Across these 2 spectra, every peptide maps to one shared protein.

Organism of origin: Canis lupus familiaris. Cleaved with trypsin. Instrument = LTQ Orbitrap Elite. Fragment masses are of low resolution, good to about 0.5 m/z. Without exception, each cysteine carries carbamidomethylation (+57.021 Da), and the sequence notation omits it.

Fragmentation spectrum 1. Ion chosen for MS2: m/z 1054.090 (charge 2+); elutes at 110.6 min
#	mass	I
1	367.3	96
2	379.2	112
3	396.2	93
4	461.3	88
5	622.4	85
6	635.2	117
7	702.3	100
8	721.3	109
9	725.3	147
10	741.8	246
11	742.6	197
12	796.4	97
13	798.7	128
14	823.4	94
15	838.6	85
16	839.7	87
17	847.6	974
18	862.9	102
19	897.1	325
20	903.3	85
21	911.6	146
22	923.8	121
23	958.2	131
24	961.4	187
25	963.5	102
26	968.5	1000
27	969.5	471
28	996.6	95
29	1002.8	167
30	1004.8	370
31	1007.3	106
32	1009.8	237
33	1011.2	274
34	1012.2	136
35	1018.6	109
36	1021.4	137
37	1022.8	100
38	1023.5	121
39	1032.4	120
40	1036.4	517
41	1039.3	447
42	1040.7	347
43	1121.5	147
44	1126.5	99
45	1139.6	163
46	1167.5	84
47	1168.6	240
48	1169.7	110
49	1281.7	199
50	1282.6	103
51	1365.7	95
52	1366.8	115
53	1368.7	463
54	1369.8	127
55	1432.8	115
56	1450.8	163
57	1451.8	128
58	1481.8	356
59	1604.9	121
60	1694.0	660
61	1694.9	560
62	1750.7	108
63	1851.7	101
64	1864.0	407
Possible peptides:
- VSVGAPDLSLEAPEGSIKLPK	99%
Interpreted peaks:
968.5,y9
847.6,y16++
1694.0,y16
1694.9,y16 iso1
969.5,y9 iso1
1368.7,y13
1864.0,b19
1004.8,y20++
1481.8,y14
1168.6,y11
1281.7,y12
742.6,y7
1139.6,b12
1121.5,b12-H2O
911.6,y18++ or a10
1369.8,y13 iso1
1604.9,b17-H2O
1169.7,y11 iso1
721.3,b8-H2O
1282.6,y12 iso1
1365.7,b14
396.2,b5-H2O
838.6,y16-H2O++

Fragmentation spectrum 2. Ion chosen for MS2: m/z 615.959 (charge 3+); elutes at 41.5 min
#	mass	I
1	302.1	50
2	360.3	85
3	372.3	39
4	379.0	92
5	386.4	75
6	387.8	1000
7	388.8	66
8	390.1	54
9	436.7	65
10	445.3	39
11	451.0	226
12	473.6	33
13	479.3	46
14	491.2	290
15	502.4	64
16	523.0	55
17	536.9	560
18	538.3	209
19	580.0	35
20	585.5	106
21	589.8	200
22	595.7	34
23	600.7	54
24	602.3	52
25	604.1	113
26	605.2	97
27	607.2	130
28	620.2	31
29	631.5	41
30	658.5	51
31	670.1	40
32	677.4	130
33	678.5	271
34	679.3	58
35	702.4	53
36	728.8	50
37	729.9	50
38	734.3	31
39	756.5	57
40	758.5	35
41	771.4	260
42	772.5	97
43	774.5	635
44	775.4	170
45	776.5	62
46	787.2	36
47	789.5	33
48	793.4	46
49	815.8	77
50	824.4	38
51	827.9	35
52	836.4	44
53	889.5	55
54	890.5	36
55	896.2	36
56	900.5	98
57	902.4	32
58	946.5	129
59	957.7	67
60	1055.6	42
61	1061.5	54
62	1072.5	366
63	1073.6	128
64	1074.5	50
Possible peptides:
- LRSEDGIEGDPGETQSR	99%
Interpreted peaks:
387.8,y7++
774.5,y7
536.9,b10++
1072.5,b10
491.2,y4
678.5,b13++
771.4,b7
451.0,b8++
538.3,y10++
775.4,y7 iso1
677.4,y6
946.5,y9
1073.6,b10 iso1
585.5,b11++
900.5,b8
772.5,b7 iso1
957.7,b9
889.5,y8
602.3,y5-H2O
658.5,b6
479.3,b9++
836.4,b16++
372.3,y3-H2O
445.3,y8++
890.5,y8 iso1

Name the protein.
AHNAK nucleoprotein (AHNAK, A0A8C0MJ24).